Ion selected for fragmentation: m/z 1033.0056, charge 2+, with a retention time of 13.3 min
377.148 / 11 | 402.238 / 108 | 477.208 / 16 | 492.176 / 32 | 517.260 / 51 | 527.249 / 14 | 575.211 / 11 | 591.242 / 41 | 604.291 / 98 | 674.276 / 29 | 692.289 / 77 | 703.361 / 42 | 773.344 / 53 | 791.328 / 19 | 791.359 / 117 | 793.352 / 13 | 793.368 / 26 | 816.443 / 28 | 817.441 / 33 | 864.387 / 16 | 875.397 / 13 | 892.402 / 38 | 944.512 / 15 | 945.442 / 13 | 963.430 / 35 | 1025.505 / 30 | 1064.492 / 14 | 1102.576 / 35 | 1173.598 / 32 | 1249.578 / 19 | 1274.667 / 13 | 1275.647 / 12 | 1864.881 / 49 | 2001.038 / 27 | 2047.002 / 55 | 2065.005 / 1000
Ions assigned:
- y4, 402.238
- y5 +D, 517.260
- y6 +S, 604.291
- y7 +V, 703.361
- y8 +I, 816.443
- y9 +Q, 944.512
- y11 +TG, 1102.576
- y12 +A, 1173.598
- y13 +T, 1274.667
- y18, 1864.881
- b5, 591.242
- b6 +T, 692.289
- b7 +V, 791.359
- b8 +T, 892.402
- b9 +A, 963.430
- b10 +T, 1064.492
- b12 +GQ, 1249.578
- b5-CH4SO, 527.249
- b6-H2O, 674.276
- b7-H2O, 773.344
- b8-NH3, 875.397
- b9-H2O, 945.442
- precursor, 2065.005
- internal TM(ox)Q, 377.148
- internal TM(ox)QD, 492.176
Best candidate: VTM(ox)QDTVTATGQIVSDPASK (near certain)
Modifications: oxidation on M3
Chemical formula: C85H145N23O34S
Precursor mass error: -3.8 ppm
Share of listed intensity explained: 88%
Backbone bonds with an ion: 13 of 19
Taxon: Akkermansia muciniphila
Measured neutral mass: 2063.997 Da

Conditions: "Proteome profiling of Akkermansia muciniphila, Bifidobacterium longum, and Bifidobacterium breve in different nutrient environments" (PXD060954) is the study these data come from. organism=Akkermansia muciniphila ATCC BAA-835. Sample details: strain: ATCC BAA-835; treatment: monoculture; medium: BHI base medium; material: cell pellet; time: 24 h. Proteolysis: trypsin. Spectra from timsTOF Pro.